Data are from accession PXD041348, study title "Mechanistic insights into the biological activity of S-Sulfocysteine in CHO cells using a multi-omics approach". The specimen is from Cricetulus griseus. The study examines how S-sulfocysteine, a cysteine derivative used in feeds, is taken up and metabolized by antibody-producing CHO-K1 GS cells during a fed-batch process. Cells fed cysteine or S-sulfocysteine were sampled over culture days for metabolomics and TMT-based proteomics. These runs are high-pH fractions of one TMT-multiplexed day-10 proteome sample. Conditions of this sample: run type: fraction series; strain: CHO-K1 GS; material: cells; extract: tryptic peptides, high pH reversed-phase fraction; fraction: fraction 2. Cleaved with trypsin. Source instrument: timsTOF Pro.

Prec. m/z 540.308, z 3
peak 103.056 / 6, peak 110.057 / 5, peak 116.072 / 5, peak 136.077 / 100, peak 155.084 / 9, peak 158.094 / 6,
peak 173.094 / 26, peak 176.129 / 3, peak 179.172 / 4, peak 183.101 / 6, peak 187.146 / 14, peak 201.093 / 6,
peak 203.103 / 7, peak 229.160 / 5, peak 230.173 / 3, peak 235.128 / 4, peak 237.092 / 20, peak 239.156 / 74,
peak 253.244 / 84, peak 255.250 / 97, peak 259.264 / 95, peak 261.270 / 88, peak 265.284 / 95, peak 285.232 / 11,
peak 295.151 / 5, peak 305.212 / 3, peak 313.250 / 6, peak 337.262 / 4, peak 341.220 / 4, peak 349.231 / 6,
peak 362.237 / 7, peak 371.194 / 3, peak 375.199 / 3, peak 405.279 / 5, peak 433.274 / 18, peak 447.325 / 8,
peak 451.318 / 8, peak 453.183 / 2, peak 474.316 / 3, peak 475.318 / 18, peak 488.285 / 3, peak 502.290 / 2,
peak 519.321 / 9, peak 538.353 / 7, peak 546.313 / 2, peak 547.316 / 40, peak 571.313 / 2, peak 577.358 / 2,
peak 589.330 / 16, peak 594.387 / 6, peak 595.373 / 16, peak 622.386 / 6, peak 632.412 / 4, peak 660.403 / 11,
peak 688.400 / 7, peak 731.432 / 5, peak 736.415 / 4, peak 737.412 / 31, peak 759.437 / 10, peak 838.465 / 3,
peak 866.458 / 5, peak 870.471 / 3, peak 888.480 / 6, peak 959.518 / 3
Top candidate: [+304.2071]-QNLAEAVTLAER
Confidence in the match: probable
Formula: C63[13C]7H120N18[15N]2O23
Bond coverage: 9 of 11
Residues whose order the peaks leave open: A10-R12
Ion assignments: y3 (375.20) | y4 (488.29) | y5 (589.33) | y6 (688.40) | y7 (759.44) | y8 (888.48) | y9 (959.52) | b1 (433.27) | b2 (547.32) | b3 (660.40) | b4 (731.43) | y1-NH3 (158.09) | y8-H2O (870.47) | a1 (405.28) | a2 (519.32) | a3 (632.41)